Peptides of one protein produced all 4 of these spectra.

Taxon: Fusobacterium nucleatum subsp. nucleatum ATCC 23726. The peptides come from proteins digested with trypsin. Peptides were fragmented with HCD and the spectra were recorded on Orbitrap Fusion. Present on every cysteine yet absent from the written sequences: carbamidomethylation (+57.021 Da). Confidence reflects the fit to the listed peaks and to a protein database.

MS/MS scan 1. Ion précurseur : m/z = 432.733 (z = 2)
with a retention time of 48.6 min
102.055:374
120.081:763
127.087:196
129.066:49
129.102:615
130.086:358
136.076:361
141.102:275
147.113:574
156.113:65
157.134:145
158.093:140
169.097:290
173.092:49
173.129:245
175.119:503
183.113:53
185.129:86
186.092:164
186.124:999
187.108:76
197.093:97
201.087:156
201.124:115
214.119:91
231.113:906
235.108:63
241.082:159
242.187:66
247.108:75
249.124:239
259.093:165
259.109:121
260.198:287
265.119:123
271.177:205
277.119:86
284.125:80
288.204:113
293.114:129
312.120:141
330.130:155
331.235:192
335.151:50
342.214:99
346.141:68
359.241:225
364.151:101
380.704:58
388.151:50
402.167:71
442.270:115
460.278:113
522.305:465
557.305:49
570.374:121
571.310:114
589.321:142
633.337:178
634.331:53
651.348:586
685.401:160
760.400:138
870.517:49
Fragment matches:
ion	m/z
y1 +R	175.119
y2 +L	288.204
y3 +A	359.241
y4 +Y	522.305
y5 +E	651.348
b2 +NV	214.119
y1-NH3	158.093
y2-NH3	271.177
y3-NH3	342.214
y5-H2O	633.337
b2-NH3	197.093
a2	186.124
internal-EYA-H2O	346.141
internal-EYA	364.151
imm(E)	102.055
imm(Y)	136.076
Suggested sequence: NVEYALR (prob. 99%)

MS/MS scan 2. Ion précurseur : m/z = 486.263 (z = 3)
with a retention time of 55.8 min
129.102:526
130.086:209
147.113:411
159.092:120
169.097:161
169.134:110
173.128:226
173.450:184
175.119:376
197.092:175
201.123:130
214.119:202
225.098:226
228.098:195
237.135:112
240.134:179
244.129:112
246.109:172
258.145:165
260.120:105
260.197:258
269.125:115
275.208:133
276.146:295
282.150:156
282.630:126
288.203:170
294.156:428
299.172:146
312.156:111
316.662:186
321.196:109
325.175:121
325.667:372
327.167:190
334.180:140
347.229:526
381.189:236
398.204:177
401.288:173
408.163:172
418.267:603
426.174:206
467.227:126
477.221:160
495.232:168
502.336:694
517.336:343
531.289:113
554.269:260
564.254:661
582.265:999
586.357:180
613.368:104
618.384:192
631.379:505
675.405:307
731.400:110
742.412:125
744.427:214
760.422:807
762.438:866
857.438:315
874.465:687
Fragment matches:
ion	m/z
y1 +K	147.113
y2 +L	260.197
y3 +S	347.229
y4 +A	418.267
y5 +V	517.336
y6 +T	618.384
y7 +G	675.405
y8 +S	762.438
b3 +GVH	294.156
b4 +S	381.189
b5 +N	495.232
b6 +S	582.265
y1-NH3	130.086
y4-NH3(2+)	201.123
y8-H2O	744.427
b3-H2O	276.146
b5-H2O	477.221
b6-H2O	564.254
b6-H2O(2+)	282.630
a2	129.102
a6	554.269
internal-HS	225.098
internal-SGT-H2O	228.098
internal-VH	237.135
internal-ISG-H2O	240.134
internal-SGT	246.109
internal-ISG	258.145
internal-HSNS	426.174
Suggested sequence: GVHSNSISGTVASLK (prob. 99%)

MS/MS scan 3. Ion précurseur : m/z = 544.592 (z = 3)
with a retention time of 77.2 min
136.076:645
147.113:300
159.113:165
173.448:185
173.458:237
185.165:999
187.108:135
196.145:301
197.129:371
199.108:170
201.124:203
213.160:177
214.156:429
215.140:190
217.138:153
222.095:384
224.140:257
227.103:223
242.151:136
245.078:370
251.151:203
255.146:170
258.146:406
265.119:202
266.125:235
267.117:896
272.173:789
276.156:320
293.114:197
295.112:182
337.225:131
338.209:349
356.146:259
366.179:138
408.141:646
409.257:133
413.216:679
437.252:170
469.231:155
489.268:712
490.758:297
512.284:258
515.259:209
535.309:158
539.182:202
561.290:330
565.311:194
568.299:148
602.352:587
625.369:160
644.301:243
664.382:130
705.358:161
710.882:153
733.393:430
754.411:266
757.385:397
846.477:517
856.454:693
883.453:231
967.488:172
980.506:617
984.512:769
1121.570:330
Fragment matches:
ion	m/z
y1 +K	147.113
y2 +E	276.156
y3 +H	413.216
y4 +V	512.284
y5 +I	625.369
y6 +E	754.411
y7 +E	883.453
y8 +P	980.506
y8(2+)	490.758
b2 +MY	295.112
b4 +ED	539.182
y2-H2O	258.146
a2	267.117
internal-PEE	356.146
internal-VHE	366.179
internal-YED	408.141
internal-IPEE	469.231
internal-PEEIV	568.299
internal-PEEIVH	705.358
imm(Y)	136.076
Suggested sequence: MYEDIPEEIVHEK (prob. 99%)
Probably co-isolated: VISVLHQVIENEPR (3+), giving b2 213.160, y2 272.173, y4 515.259, y5 644.301, y6 757.385, y7 856.454, y8 984.512, y9 1121.570

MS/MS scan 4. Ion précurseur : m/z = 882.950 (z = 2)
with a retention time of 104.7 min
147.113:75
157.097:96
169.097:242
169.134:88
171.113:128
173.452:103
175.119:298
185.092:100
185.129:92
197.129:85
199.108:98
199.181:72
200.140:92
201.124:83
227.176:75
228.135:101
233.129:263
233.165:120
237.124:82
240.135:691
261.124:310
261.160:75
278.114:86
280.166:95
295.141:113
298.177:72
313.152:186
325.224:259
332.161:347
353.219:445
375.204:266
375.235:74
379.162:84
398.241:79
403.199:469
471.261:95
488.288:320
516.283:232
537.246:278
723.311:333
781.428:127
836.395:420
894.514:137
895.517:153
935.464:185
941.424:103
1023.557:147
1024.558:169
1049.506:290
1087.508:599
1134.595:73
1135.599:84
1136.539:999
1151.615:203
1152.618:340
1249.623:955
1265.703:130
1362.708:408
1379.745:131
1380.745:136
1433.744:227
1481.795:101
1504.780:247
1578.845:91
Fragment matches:
ion	m/z
y1 +R	175.119
y5	537.246
y7 +GE	723.311
y8 +L	836.395
y9 +V	935.464
y10 +N	1049.506
y11 +S	1136.539
y12 +I	1249.623
y13 +I	1362.708
y14 +A	1433.744
y15 +A	1504.780
b2 +YP	261.124
b3 +A	332.161
b4 +A	403.199
b5 +I	516.283
a2	233.129
a4	375.204
a5	488.288
internal-PA	169.097
internal-LG	171.113
internal-AI	185.129
internal-II-CO	199.181
internal-IS	201.124
internal-II	227.176
internal-PAA	240.135
internal-PAAI	353.219
Suggested sequence: YPAAIISNVLGEGMSSR (prob. 99%)

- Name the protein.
  Peptidase M16 inactive domain protein (HMPREF0397_0164, D5RAC9).

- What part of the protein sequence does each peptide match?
  MYEDIPEEIVHEK (131-143), NVEYALR (144-150), GVHSNSISGTVASLK (151-165), YPAAIISNVLGEGMSSR (255-271).

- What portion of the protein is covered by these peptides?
  Residue count: 52 covered of 408 total (13%).